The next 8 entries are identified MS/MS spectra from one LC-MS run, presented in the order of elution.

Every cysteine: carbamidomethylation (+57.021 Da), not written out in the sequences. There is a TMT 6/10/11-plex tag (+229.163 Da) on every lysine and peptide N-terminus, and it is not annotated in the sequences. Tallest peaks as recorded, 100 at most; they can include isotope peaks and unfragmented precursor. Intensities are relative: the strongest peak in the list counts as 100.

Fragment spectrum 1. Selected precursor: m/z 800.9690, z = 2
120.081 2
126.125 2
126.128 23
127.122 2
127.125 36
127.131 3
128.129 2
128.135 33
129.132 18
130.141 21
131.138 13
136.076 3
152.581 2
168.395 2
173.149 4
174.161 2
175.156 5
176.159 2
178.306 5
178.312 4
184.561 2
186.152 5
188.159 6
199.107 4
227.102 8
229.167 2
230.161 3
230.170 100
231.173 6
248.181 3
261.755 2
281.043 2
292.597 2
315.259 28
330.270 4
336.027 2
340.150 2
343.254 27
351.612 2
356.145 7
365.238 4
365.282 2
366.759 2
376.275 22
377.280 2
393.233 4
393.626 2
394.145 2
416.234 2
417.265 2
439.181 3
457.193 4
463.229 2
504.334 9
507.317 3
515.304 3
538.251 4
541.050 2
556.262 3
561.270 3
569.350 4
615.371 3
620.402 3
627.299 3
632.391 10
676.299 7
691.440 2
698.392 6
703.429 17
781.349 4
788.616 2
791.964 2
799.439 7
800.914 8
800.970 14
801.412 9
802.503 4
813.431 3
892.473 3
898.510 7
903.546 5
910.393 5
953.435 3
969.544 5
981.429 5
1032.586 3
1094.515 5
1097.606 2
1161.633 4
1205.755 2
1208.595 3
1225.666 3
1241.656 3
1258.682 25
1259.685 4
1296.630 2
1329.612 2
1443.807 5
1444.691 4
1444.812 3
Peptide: LPEETVAQQK
Confidence: secure, 99%
Annotation:
| m/z | ion |
|---|---|
| 126.125 | reporter |
| 126.128 | reporter |
| 127.122 | reporter |
| 127.125 | reporter |
| 127.131 | reporter |
| 128.129 | reporter |
| 128.135 | reporter |
| 129.132 | reporter |
| 130.141 | reporter |
| 131.138 | reporter |
| 230.170 | tag ion |
| 231.173 | tag ion M+1 |
| 315.259 | a1 |
| 343.254 | b1 |
| 356.145 | internal PEE |
| 376.275 | y1 |
| 377.280 | y1 M+1 |
| 457.193 | internal PEET |
| 504.334 | y2 |
| 556.262 | internal PEETV |
| 569.350 | b3 |
| 615.371 | y3-NH3 |
| 627.299 | internal PEETVA |
| 632.391 | y3 |
| 698.392 | b4 |
| 703.429 | y4 |
| 791.964 | precursor-H2O++ |
| 800.970 | precursor++ |
| 898.510 | b6 |
| 903.546 | y6 |
| 969.544 | b7 |
| 1032.586 | y7 |
| 1097.606 | b8 |
| 1161.633 | y8 |
| 1225.666 | b9 |
| 1241.656 | y9-NH3 |
| 1258.682 | y9 |
| 1259.685 | y9 M+1 |

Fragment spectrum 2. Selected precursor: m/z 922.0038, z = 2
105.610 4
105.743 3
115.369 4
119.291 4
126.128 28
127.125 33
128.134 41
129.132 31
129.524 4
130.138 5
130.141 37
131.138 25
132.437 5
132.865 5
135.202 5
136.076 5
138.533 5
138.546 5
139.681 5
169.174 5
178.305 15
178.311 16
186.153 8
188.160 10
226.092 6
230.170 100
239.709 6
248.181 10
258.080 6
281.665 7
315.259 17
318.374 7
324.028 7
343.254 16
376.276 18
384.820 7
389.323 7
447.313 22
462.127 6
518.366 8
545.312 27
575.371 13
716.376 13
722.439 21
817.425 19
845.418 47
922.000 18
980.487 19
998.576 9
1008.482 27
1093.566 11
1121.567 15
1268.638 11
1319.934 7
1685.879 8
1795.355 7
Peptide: LSDGNEYLFQAK
Confidence: secure, 99%
Annotation:
| m/z | ion |
|---|---|
| 126.128 | reporter |
| 127.125 | reporter |
| 128.134 | reporter |
| 129.132 | reporter |
| 130.138 | reporter |
| 130.141 | reporter |
| 131.138 | reporter |
| 136.076 | Imm-Y |
| 230.170 | tag ion |
| 315.259 | a1 |
| 343.254 | b1 |
| 376.276 | y1 |
| 447.313 | y2 |
| 545.312 | b3 |
| 575.371 | y3 |
| 716.376 | b5 |
| 722.439 | y4 |
| 817.425 | a6 |
| 845.418 | b6 |
| 922.000 | precursor++ |
| 980.487 | a7 |
| 1008.482 | b7 |
| 1093.566 | a8 |
| 1121.567 | b8 |
| 1268.638 | b9 |

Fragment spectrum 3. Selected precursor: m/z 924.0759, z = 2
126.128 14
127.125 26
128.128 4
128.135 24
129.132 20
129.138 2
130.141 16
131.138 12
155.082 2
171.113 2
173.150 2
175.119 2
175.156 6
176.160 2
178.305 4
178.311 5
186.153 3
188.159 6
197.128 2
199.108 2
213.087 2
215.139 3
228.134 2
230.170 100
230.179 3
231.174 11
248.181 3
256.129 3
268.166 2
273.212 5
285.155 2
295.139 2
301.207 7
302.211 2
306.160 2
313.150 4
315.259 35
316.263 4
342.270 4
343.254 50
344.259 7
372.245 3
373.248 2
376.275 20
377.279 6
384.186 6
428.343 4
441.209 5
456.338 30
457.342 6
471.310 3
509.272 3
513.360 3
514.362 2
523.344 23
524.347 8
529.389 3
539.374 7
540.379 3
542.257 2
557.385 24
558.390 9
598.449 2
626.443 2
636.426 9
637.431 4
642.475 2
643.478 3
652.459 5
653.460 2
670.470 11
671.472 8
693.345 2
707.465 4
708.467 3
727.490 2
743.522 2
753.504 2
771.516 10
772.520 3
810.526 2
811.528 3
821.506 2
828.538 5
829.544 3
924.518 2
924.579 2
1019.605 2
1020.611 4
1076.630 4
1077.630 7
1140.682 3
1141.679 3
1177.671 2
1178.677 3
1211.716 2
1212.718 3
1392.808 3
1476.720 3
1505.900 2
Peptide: IITLTGPTNAIFK
Confidence: secure, 99%
Annotation:
| m/z | ion |
|---|---|
| 126.128 | reporter |
| 127.125 | reporter |
| 128.128 | reporter |
| 128.135 | reporter |
| 129.132 | reporter |
| 129.138 | reporter |
| 130.141 | reporter |
| 131.138 | reporter |
| 155.082 | internal GP |
| 171.113 | internal PT-CO |
| 197.128 | internal IT-H2O |
| 199.108 | internal PT |
| 215.139 | internal IT |
| 230.170 | tag ion |
| 231.174 | tag ion M+1 |
| 256.129 | internal TGP |
| 295.139 | internal PTN-H2O |
| 313.150 | internal PTN |
| 315.259 | a1 |
| 316.263 | a1 M+1 |
| 343.254 | b1 |
| 344.259 | b1 M+1 |
| 376.275 | y1 |
| 377.279 | y1 M+1 |
| 384.186 | internal PTNA |
| 428.343 | a2 |
| 456.338 | b2 |
| 457.342 | b2 M+1 |
| 523.344 | y2 |
| 524.347 | y2 M+1 |
| 529.389 | a3 |
| 539.374 | b3-H2O |
| 540.379 | b3-H2O M+1 |
| 557.385 | b3 |
| 558.390 | b3 M+1 |
| 636.426 | y3 |
| 637.431 | y3 M+1 |
| 642.475 | a4 |
| 652.459 | b4-H2O |
| 653.460 | b4-H2O M+1 |
| 670.470 | b4 |
| 671.472 | b4 M+1 |
| 707.465 | y4 |
| 708.467 | y4 M+1 |
| 743.522 | a5 |
| 753.504 | b5-H2O |
| 771.516 | b5 |
| 772.520 | b5 M+1 |
| 810.526 | b6-H2O |
| 821.506 | y5 |
| 828.538 | b6 |
| 829.544 | b6 M+1 |
| 1019.605 | y7 |
| 1076.630 | y8 |
| 1140.682 | b9 |
| 1141.679 | b9 M+1 |
| 1177.671 | y9 |
| 1178.677 | y9 M+1 |
| 1211.716 | b10 |

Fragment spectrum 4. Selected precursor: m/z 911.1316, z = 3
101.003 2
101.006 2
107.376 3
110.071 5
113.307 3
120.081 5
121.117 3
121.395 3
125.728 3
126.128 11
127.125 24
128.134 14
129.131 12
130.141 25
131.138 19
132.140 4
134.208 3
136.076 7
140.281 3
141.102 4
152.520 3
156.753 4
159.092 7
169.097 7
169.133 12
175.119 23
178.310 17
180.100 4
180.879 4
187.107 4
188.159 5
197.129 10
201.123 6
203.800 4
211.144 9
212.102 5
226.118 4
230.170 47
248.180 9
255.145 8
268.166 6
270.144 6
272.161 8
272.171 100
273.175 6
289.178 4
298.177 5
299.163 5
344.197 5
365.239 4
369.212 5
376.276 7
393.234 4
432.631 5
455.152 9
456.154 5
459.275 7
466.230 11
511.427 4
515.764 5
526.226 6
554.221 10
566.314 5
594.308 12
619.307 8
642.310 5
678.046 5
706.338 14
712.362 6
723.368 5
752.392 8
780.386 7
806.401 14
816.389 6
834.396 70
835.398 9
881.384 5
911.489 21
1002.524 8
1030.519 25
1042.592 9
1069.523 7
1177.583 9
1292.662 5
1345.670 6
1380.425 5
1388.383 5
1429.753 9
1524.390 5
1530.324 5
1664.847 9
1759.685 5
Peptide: TQCSQPVFVSISVIDEPDLDPR
Confidence: probable, 90%
Annotation:
| m/z | ion |
|---|---|
| 120.081 | Imm-F |
| 126.128 | reporter |
| 127.125 | reporter |
| 128.134 | reporter |
| 129.131 | reporter |
| 130.141 | reporter |
| 131.138 | reporter |
| 132.140 | reporter M+1 |
| 175.119 | y1 |
| 230.170 | tag ion |
| 255.145 | y2-NH3 |
| 272.171 | y2 |
| 273.175 | y2 M+1 |
| 344.197 | internal PVF |
| 459.275 | b2 |
| 619.307 | b3 |
| 706.338 | b4 |
| 712.362 | y6 |
| 806.401 | a5 |
| 816.389 | b5-H2O |
| 834.396 | b5 |
| 835.398 | b5 M+1 |
| 1002.524 | a7 |
| 1030.519 | b7 |
| 1069.523 | y9 |
| 1177.583 | b8 |
| 1345.670 | b10-H2O |

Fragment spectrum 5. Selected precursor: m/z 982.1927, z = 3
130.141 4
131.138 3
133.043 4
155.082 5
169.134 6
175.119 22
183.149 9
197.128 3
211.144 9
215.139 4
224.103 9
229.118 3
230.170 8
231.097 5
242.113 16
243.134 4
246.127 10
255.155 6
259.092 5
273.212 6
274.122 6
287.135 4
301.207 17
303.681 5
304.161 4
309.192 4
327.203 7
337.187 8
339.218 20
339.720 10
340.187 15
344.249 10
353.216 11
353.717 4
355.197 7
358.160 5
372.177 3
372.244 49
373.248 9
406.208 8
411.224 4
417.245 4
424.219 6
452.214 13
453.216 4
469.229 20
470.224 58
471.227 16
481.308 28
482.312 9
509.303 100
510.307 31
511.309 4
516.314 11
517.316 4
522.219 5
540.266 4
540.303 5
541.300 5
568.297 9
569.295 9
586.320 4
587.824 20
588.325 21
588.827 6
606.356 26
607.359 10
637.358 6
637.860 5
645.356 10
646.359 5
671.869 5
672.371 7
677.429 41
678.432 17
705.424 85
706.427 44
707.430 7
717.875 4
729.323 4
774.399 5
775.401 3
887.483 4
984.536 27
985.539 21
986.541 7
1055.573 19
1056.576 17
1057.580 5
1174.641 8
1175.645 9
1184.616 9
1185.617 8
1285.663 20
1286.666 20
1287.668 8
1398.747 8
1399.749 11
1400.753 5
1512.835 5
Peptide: AAHPVPGSLDVCLITEAPLEEVIER
Confidence: secure, 99%
Annotation:
| m/z | ion |
|---|---|
| 130.141 | reporter |
| 131.138 | reporter |
| 133.043 | Imm-C(cam) |
| 155.082 | internal PG |
| 169.134 | internal PV-CO |
| 175.119 | y1 |
| 183.149 | internal PL-CO |
| 197.128 | internal PV |
| 211.144 | internal PL |
| 215.139 | internal IT |
| 224.103 | internal PGS-H2O |
| 229.118 | internal LD |
| 230.170 | tag ion |
| 231.097 | internal TE |
| 242.113 | internal PGS |
| 243.134 | internal LE |
| 246.127 | internal CL-CO |
| 255.155 | b3++ |
| 259.092 | internal EE |
| 273.212 | a1 |
| 274.122 | internal CL |
| 287.135 | y2-NH3 |
| 301.207 | b1 |
| 303.681 | b4++ |
| 304.161 | y2 |
| 340.187 | internal PLE |
| 344.249 | a2 |
| 353.216 | b5++ |
| 353.717 | b5++ M+1 |
| 355.197 | internal PGSL |
| 358.160 | internal EEV |
| 372.177 | internal LEE |
| 372.244 | b2 |
| 373.248 | b2 M+1 |
| 411.224 | internal EAPL |
| 417.245 | y3 |
| 469.229 | internal PLEE |
| 470.224 | internal PGSLD |
| 471.227 | internal PGSLD M+1 |
| 481.308 | a3 |
| 482.312 | a3 M+1 |
| 509.303 | b3 |
| 510.307 | b3 M+1 |
| 511.309 | b3 M+2 |
| 516.314 | y4 |
| 517.316 | y4 M+1 |
| 568.297 | internal PLEEV |
| 569.295 | internal PGSLDV |
| 587.824 | b10++ |
| 588.325 | b10++ M+1 |
| 588.827 | b10++ M+2 |
| 606.356 | b4 |
| 607.359 | b4 M+1 |
| 637.358 | b11++ |
| 637.860 | b11++ M+1 |
| 645.356 | y5 |
| 646.359 | y5 M+1 |
| 677.429 | a5 |
| 678.432 | a5 M+1 |
| 705.424 | b5 |
| 706.427 | b5 M+1 |
| 707.430 | b5 M+2 |
| 774.399 | y6 |
| 775.401 | y6 M+1 |
| 887.483 | y7 |
| 984.536 | y8 |
| 985.539 | y8 M+1 |
| 986.541 | y8 M+2 |
| 1055.573 | y9 |
| 1056.576 | y9 M+1 |
| 1057.580 | y9 M+2 |
| 1174.641 | b10 |
| 1175.645 | b10 M+1 |
| 1184.616 | y10 |
| 1185.617 | y10 M+1 |
| 1285.663 | y11 |
| 1286.666 | y11 M+1 |
| 1287.668 | y11 M+2 |
| 1398.747 | y12 |
| 1399.749 | y12 M+1 |
| 1400.753 | y12 M+2 |

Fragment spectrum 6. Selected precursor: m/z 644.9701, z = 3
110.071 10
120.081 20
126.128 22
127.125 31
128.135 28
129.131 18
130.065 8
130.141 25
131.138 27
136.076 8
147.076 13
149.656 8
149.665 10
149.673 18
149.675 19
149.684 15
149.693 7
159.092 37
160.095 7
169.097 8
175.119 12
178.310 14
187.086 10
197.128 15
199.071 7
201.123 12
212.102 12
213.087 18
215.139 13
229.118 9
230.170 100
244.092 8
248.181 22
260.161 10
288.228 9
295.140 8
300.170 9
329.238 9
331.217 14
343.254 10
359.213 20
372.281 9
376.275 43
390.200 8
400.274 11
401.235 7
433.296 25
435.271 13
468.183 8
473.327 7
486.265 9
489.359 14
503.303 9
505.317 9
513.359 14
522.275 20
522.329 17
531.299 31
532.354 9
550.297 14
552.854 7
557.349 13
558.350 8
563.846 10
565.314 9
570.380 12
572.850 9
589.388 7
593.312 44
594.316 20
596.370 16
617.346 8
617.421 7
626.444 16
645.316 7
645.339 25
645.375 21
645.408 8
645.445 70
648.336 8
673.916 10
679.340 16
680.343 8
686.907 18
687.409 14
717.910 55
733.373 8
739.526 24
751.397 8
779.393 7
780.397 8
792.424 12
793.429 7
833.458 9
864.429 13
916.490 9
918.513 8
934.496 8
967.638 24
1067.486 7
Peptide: EYAWSCDLEDIFR
Confidence: secure, 99%
Annotation:
| m/z | ion |
|---|---|
| 120.081 | Imm-F |
| 126.128 | reporter |
| 127.125 | reporter |
| 128.135 | reporter |
| 129.131 | reporter |
| 130.141 | reporter |
| 131.138 | reporter |
| 136.076 | Imm-Y |
| 159.092 | Imm-W |
| 160.095 | Imm-W M+1 |
| 175.119 | y1 |
| 230.170 | tag ion |
| 331.217 | a1 |
| 359.213 | b1 |
| 435.271 | y3 |
| 522.275 | b2 |
| 550.297 | y4 |
| 565.314 | a3 |
| 593.312 | b3 |
| 594.316 | b3 M+1 |
| 679.340 | y5 |
| 680.343 | y5 M+1 |
| 751.397 | a4 |
| 779.393 | b4 |
| 792.424 | y6 |
| 793.429 | y6 M+1 |
| 1067.486 | y8 |

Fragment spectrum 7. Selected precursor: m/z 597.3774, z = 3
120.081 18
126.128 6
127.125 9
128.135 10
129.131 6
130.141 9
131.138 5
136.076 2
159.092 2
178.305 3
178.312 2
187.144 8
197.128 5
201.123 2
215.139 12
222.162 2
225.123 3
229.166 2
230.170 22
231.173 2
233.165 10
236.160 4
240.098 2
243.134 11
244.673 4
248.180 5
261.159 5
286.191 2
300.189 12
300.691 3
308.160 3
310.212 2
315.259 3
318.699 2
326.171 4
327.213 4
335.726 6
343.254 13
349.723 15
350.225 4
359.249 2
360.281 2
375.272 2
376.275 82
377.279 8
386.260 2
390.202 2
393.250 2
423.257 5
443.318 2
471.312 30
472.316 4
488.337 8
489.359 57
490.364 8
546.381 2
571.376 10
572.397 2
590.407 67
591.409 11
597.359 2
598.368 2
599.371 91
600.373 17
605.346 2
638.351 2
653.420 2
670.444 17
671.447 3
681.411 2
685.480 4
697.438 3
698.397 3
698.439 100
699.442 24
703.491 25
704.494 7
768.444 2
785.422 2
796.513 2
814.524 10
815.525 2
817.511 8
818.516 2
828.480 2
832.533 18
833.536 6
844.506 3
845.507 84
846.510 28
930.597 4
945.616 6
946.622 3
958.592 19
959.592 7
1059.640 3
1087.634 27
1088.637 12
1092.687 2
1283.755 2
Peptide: LQQVFIELTLK
Confidence: secure, 99%
Annotation:
| m/z | ion |
|---|---|
| 120.081 | Imm-F |
| 126.128 | reporter |
| 127.125 | reporter |
| 128.135 | reporter |
| 129.131 | reporter |
| 130.141 | reporter |
| 131.138 | reporter |
| 187.144 | internal LT-CO |
| 197.128 | internal LT-H2O |
| 215.139 | internal LT |
| 225.123 | internal IE-H2O |
| 230.170 | tag ion |
| 231.173 | tag ion M+1 |
| 233.165 | internal FI-CO |
| 243.134 | internal IE |
| 261.159 | internal FI |
| 315.259 | a1 |
| 343.254 | b1 |
| 359.249 | y1-NH3 |
| 376.275 | y1 |
| 377.279 | y1 M+1 |
| 390.202 | internal FIE |
| 443.318 | a2 |
| 471.312 | b2 |
| 472.316 | b2 M+1 |
| 489.359 | y2 |
| 490.364 | y2 M+1 |
| 571.376 | a3 |
| 572.397 | y3-H2O |
| 590.407 | y3 |
| 591.409 | y3 M+1 |
| 599.371 | b3 |
| 600.373 | b3 M+1 |
| 670.444 | a4 |
| 671.447 | a4 M+1 |
| 681.411 | b4-NH3 |
| 685.480 | y4-H2O |
| 698.439 | b4 |
| 699.442 | b4 M+1 |
| 703.491 | y4 |
| 704.494 | y4 M+1 |
| 814.524 | y5-H2O |
| 815.525 | y5-H2O M+1 |
| 817.511 | a5 |
| 818.516 | a5 M+1 |
| 828.480 | b5-NH3 |
| 832.533 | y5 |
| 833.536 | y5 M+1 |
| 845.507 | b5 |
| 846.510 | b5 M+1 |
| 930.597 | a6 |
| 945.616 | y6 |
| 946.622 | y6 M+1 |
| 958.592 | b6 |
| 959.592 | b6 M+1 |
| 1059.640 | a7 |
| 1087.634 | b7 |
| 1088.637 | b7 M+1 |
| 1092.687 | y7 |
| 1283.755 | b9-H2O |

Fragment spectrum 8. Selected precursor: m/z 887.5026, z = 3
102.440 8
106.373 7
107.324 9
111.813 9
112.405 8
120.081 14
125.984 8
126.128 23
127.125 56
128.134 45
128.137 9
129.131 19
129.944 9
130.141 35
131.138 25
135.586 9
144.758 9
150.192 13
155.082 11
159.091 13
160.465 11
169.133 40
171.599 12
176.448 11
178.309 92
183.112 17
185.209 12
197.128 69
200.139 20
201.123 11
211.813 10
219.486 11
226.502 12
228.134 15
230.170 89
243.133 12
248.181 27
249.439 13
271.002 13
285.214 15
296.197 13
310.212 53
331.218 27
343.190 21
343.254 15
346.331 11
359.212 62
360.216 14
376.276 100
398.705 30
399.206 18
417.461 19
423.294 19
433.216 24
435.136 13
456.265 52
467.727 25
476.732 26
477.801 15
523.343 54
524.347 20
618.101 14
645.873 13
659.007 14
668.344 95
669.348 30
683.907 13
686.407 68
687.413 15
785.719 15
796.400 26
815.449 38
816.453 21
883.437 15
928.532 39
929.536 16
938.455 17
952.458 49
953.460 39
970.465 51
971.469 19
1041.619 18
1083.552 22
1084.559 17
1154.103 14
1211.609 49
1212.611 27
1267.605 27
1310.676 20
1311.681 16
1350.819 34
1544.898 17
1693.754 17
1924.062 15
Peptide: EPPDQSSIQVPVLLLEYFK
Confidence: secure, 99%
Annotation:
| m/z | ion |
|---|---|
| 120.081 | Imm-F |
| 126.128 | reporter |
| 127.125 | reporter |
| 128.134 | reporter |
| 128.137 | reporter |
| 129.131 | reporter |
| 130.141 | reporter |
| 131.138 | reporter |
| 169.133 | internal VP-CO |
| 183.112 | internal SI-H2O |
| 197.128 | internal VP |
| 200.139 | internal QV-CO |
| 201.123 | internal SI |
| 228.134 | internal QV |
| 230.170 | tag ion |
| 243.133 | internal LE |
| 296.197 | internal VPV |
| 310.212 | internal PVL |
| 331.218 | a1 |
| 359.212 | b1 |
| 360.216 | b1 M+1 |
| 376.276 | y1 |
| 423.294 | internal PVLL |
| 456.265 | b2 |
| 523.343 | y2 |
| 524.347 | y2 M+1 |
| 668.344 | b4 |
| 669.348 | b4 M+1 |
| 686.407 | y3 |
| 687.413 | y3 M+1 |
| 796.400 | b5 |
| 815.449 | y4 |
| 816.453 | y4 M+1 |
| 883.437 | b6 |
| 928.532 | y5 |
| 929.536 | y5 M+1 |
| 952.458 | b7-H2O |
| 953.460 | b7-H2O M+1 |
| 970.465 | b7 |
| 971.469 | b7 M+1 |
| 1041.619 | y6 |
| 1083.552 | b8 |
| 1084.559 | b8 M+1 |
| 1211.609 | b9 |
| 1212.611 | b9 M+1 |
| 1310.676 | b10 |
| 1311.681 | b10 M+1 |
| 1350.819 | y9 |

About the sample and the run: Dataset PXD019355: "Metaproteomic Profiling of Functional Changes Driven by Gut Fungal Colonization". Sample from Mus musculus. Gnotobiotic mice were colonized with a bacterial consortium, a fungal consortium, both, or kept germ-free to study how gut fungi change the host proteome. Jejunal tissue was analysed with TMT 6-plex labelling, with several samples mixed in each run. Cleaved with trypsin. Setup: Orbitrap Fusion Lumos, HCD.